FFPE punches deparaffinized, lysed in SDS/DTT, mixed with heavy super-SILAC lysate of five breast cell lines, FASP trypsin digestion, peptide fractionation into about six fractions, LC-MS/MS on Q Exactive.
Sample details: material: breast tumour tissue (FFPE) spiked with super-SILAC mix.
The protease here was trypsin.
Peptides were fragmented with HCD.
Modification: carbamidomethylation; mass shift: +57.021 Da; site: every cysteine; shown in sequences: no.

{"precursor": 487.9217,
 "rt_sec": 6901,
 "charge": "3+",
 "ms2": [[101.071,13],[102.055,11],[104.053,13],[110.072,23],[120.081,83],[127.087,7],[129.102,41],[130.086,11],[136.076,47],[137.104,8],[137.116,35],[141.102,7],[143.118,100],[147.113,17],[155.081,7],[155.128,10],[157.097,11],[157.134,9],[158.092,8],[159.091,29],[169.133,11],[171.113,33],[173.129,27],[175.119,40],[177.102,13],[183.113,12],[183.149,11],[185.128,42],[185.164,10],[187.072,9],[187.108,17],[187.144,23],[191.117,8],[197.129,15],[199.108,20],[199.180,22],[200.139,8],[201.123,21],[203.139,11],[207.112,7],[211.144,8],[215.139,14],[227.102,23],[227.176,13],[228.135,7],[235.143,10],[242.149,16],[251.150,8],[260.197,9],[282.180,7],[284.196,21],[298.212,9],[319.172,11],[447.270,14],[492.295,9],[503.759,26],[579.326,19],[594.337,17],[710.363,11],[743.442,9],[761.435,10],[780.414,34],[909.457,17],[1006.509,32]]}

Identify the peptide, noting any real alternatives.
GIADVPEWFKGSR, probability 99%

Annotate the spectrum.
102.055 (imm. E); 120.081 (imm. F); 143.118 (a2); 158.092 (y1-NH3); 159.091 (imm. W); 171.113 (b2); 175.119 (y1); 242.149 (b3); 319.172 (y3); 447.270 (y4); 503.759 (y8++); 594.337 (y5); 780.414 (y6); 909.457 (y7); 1006.509 (y8)

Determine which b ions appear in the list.
b2 and b3.

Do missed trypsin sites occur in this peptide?
Count: 1. Location: after K10.